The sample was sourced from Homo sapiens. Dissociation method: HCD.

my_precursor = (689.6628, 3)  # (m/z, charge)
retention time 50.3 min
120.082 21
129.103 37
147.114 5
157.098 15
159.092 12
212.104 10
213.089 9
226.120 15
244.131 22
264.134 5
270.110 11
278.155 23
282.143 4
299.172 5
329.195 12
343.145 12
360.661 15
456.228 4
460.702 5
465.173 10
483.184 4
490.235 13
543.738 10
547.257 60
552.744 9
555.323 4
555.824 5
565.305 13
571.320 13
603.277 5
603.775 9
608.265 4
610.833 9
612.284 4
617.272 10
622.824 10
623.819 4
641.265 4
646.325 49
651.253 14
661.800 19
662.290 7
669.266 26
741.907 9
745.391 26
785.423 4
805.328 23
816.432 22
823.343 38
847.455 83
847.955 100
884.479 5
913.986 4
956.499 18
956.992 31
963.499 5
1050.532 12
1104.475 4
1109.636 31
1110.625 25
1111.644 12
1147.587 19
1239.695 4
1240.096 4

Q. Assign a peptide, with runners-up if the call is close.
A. ETDHWPGPPSFAVVGPDMK
Est. probability: 99%
Other contenders: n/a

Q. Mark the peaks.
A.
* 147.11 = y1
* 278.16 = y2
* 490.24 = y4
* 547.26 = y5
* 646.33 = y6
* 745.39 = y7
* 816.43 = y8
* 963.50 = y9
* 1050.53 = y10
* 1147.59 = y11
* 622.82 = y12^2
* 483.18 = b4
* 669.27 = b5
* 823.34 = b7
* 460.70 = b8^2
* 1104.48 = b10
* 552.74 = b10^2
* 661.80 = b12^2
* 129.10 = y1-H2O
* 213.09 = b2-H2O
* 465.17 = b4-H2O
* 651.25 = b5-H2O
* 805.33 = b7-H2O
* 543.74 = b10-H2O^2
* 617.27 = b11-H2O^2
* 157.10 = int(VG)
* 270.11 = int(GPD)
* 120.08 = imm F
* 159.09 = imm W

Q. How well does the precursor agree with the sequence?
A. Theoretical m/z = 689.6595, thus error = +4.7 ppm.